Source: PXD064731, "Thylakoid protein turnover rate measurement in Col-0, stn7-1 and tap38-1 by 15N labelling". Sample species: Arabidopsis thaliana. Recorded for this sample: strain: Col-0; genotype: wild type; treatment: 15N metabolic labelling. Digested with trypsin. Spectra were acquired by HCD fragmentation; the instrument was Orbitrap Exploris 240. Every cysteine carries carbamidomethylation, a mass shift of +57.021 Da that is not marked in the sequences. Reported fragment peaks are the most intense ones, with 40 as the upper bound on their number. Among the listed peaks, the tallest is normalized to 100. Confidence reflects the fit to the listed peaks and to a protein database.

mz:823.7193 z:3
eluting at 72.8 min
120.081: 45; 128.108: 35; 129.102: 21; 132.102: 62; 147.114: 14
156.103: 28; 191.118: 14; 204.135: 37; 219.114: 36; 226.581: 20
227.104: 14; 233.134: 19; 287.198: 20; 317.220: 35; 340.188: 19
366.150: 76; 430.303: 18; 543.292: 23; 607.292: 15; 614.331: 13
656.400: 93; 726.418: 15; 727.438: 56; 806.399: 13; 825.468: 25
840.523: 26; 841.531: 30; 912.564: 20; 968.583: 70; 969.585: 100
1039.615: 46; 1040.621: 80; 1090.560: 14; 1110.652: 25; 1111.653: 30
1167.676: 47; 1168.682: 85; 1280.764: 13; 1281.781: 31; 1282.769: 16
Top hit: SGESSDSSTDLDVVSTIQNVWDK
How sure: 0.45
Precursor neutral mass: 2468.136 Da
Annotated peaks: 147.114: y1 | 1090.560: y9 | 129.102: y1-H2O